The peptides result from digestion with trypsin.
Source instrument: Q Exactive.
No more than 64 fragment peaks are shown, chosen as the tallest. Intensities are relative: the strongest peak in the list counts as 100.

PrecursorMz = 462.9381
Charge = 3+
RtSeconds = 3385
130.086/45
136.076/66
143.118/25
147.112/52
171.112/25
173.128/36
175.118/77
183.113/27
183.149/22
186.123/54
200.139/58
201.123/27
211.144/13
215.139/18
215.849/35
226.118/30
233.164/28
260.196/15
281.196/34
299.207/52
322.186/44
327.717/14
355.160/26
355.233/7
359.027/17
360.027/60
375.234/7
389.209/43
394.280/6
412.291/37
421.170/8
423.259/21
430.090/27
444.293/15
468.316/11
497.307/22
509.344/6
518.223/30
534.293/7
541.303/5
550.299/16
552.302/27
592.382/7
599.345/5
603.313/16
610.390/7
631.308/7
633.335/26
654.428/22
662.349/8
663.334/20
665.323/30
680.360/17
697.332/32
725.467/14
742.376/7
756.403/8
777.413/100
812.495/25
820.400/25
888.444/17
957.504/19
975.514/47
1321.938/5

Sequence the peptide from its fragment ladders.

Precursor neutral mass is 1385.792 Da (m/z 462.9381, charge state 3+).

With water plus a proton (19.018) as the starting point, the y ladder from the C-terminus reads:
y1 147.112: +128.094 = K
y2 260.196: +113.084 = L/I
y3 423.259: +163.063 = Y
y4 552.302: +129.043 = E
y5 680.360: +128.058 = Q
y6 777.413: +97.053 = P
y8 975.514: +198.101 = a gap that fits P + T (order open)
Gap from the last y ion to MH+: 411.29 = unidentified residues

b ions in order from the N-terminus, measured from a proton (1.007):
b2 171.112: +170.105 = a gap that fits A + V, or G + L/I (order open)
b3 299.207: +128.095 = K
b4 412.291: +113.084 = L/I
b5 509.344: +97.053 = P
b6 610.390: +101.046 = T

These steps get as far as [170.105 Da]KLPTPQEYLK, leaving the gaps open. Read L as L or I.

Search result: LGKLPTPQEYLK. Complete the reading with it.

The gap of 170.105 is LG, calculated 170.106.
Whole peptide: calculated 1385.792 Da, measured 1385.792.

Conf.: high
Peak assignments:
777.413 → y6+
136.076 → Y immonium
186.123 → internal GK
299.207 → b3+
147.112 → y1+
975.514 → y8+
130.086 → y1-NH3+
389.209 → y6++
412.291 → b4+
281.196 → b3-H2O+
226.118 → internal PQ
518.223 → internal PQEY
552.302 → y4+
355.160 → internal PQE
143.118 → a2+
171.112 → b2+
183.149 → internal LP-CO
423.259 → y3+
663.334 → y5-NH3+
957.504 → y8-H2O+
680.360 → y5+
260.196 → y2+
211.144 → internal LP
662.349 → y5-H2O+
421.170 → internal QEY
631.308 → internal PQEYL
610.390 → b6+
534.293 → y4-H2O+
592.382 → b6-H2O+
394.280 → b4-H2O+
509.344 → b5+